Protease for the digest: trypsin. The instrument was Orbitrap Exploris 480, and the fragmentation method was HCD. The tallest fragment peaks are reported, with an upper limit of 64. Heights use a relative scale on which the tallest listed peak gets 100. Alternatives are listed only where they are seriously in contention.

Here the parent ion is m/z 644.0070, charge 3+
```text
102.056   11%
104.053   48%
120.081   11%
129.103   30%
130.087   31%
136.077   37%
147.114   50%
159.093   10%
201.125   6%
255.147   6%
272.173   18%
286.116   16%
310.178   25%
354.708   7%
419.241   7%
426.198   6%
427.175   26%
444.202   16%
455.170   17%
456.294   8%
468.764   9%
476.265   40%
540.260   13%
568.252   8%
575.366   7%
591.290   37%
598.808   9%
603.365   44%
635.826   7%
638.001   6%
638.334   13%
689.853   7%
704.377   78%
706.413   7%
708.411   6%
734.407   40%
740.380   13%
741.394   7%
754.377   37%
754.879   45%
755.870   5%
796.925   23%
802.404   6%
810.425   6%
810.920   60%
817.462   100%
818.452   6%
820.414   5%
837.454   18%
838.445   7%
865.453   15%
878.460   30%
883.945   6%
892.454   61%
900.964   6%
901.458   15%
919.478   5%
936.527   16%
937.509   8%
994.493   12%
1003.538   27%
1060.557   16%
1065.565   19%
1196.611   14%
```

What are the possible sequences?
RVLSFMMEVERELYK
Estimated confidence: 99%

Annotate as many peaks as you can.
147.114 is y1 | 310.178 is y2 | 708.411 is y5 | 354.708 is y5^2+ | 837.454 is y6 | 936.527 is y7 | 468.764 is y7^2+ | 1065.565 is y8 | 1196.611 is y9 | 598.808 is y9^2+ | 456.294 is b4 | 603.365 is b5 | 734.407 is b6 | 865.453 is b7 | 994.493 is b8 | 689.853 is b11^2+ | 754.377 is b12^2+ | 810.920 is b13^2+ | 892.454 is b14^2+ | 129.103 is y1-18 | 130.087 is y1-17 | 878.460 is y14-18^2+ | 802.404 is b13-17^2+ | 883.945 is b14-17^2+ | 706.413 is a6 | 638.001 is prec-18^3+ | 638.334 is prec-17^3+ | 201.125 is int LS | 102.056 is imm(E) | 104.053 is imm(M) | 120.081 is imm(F) | 136.077 is imm(Y) | 754.879 is b12^2+ 13C
Probable co-eluting peptide: GGNGWLLDGFPR, 2+, precursor 644.83. Ions: 272.173 is y2 | 286.116 is b4 | 419.241 is y3 | 476.265 is y4 | 591.290 is y5 | 704.377 is y6 | 817.462 is y7 | 1003.538 is y8